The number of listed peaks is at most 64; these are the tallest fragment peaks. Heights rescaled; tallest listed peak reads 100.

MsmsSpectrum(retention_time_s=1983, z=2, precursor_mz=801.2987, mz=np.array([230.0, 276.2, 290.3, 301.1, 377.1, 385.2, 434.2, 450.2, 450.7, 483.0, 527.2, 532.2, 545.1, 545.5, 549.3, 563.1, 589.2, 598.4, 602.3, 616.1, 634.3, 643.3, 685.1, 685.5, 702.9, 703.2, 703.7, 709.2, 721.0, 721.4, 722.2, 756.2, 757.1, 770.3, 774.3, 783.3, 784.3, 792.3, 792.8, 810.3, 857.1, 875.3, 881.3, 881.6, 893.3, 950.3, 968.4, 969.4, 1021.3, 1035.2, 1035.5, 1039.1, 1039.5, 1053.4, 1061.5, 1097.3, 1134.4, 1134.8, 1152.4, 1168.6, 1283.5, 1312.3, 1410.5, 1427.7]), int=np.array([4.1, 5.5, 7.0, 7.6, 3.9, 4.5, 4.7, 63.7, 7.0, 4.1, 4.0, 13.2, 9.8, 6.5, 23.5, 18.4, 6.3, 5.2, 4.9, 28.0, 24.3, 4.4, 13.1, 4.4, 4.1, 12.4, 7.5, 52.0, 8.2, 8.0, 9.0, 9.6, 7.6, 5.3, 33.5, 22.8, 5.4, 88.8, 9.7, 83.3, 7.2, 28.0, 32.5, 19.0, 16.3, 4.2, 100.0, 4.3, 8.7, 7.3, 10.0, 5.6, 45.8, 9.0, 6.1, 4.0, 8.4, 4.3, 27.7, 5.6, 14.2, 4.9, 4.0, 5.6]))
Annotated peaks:
- y8, 968.4
- y6, 810.3
- y3, 450.2
- y5, 709.2
- y9, 1039.5
- b8-H2O, 774.3
- y7, 881.3
- b6-H2O, 616.1
- b9-H2O, 875.3
- b11, 1152.4
- b6, 634.3
- y4, 549.3
- b5, 563.1
- b9, 893.3
- y11, 1283.5
- y4-NH3, 532.2
- b7-H2O, 703.2
- b5-H2O, 545.1
- b10, 1053.4
- y12(2+), 722.2
- y9-H2O, 1021.3
- b11-H2O, 1134.4
- b3-H2O, 301.1
- y2, 290.3
- y10, 1168.6
- b12, 1312.3
- b4, 434.2
- y8+i, 969.4
- y8-H2O, 950.3
Peptide candidates: {"GTC[+57.0215]DEASATC[+57.0215]VC[+57.0215]DR": "secure, 99%"}
Calculated monoisotopic mass: 1600.5916 Da | Share of listed intensity explained: 68% | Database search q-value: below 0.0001 | Protein match: EGF-like domain-containing protein (AB1Y20_014902, A0AB34JWU2) | Position in protein: 449-462 | Organism: Prymnesium parvum | Precursor neutral mass: 1600.583 Da | Stretches of unproven order: G1-T2, D13-R14

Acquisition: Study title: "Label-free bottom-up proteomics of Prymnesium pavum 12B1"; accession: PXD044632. Material from Prymnesium parvum was analysed. Conditions of this sample: strain: 12B1; material: lyophilized cell pellet; extract: tryptic peptides (urea/SDS lysate). Proteins were digested with trypsin. Fragment spectra were generated by CID and measured on Orbitrap Fusion. The fragment scans are low resolution (about ±0.5 m/z).